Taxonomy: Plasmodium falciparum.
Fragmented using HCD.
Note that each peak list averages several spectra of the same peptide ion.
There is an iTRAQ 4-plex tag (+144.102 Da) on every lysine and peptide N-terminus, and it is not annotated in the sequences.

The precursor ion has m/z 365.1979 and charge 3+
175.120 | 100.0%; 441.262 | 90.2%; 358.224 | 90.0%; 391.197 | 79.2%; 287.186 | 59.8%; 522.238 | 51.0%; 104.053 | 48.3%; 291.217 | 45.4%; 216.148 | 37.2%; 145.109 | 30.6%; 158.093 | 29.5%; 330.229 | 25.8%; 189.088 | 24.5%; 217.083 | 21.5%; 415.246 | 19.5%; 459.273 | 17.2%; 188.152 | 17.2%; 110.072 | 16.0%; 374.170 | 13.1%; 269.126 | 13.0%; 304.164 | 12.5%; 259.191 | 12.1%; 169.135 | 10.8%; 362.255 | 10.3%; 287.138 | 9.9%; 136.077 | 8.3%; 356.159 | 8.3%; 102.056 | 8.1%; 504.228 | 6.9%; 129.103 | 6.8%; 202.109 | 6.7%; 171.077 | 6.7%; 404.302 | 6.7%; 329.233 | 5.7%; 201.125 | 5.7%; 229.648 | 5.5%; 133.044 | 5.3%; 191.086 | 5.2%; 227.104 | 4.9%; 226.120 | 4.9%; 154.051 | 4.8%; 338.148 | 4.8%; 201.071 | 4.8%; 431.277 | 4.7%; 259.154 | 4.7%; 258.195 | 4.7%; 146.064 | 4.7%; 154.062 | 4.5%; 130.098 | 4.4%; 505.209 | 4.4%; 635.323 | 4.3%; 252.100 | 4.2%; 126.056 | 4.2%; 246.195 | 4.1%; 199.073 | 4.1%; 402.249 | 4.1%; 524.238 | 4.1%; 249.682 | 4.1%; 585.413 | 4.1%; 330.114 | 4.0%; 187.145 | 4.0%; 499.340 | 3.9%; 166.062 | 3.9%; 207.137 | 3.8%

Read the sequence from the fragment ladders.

A precursor at m/z 365.1979 with charge 3+ means a neutral mass of 1092.572 Da.

y series, C-terminal residue first, counted from water plus a proton (19.018):
y1 175.120: +156.102 = R
y2 304.164: +129.044 = E
y3 391.197: +87.033 = S
y4 522.238: +131.041 = M
y5 635.323: +113.085 = L/I
What is left from the last y ion to MH+: 458.26 = a mass that would fit Q + W, after taking off the terminal +144.10

b series | from N-terminus | start H+ (1.007):
b1 216.148: +215.141 = A with the terminal +144.10
b2 287.186: +71.038 = A
b3 358.224: +71.038 = A
b4 459.273: +101.049 = T

The matched sequence, AAATLMSER, has a theoretical mass of 1092.572 Da. The steps do not tell L from I, so the letters chosen there are not shown by the ladders.

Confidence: very high, 99%
Ion assignments: 102.056 (immonium E); 104.053 (immonium M); 145.109 (tag ion); 158.093 (y1-NH3); 175.120 (y1); 188.152 (a1); 189.088 (internal SE-CO); 199.073 (internal SE-H2O); 216.148 (b1); 217.083 (internal SE); 259.191 (a2); 287.138 (y2-NH3); 287.186 (b2); 304.164 (y2); 330.229 (a3); 358.224 (b3); 374.170 (y3-NH3); 391.197 (y3); 431.277 (a4); 441.262 (b4-H2O); 459.273 (b4); 504.228 (y4-H2O); 505.209 (y4-NH3); 522.238 (y4); 635.323 (y5)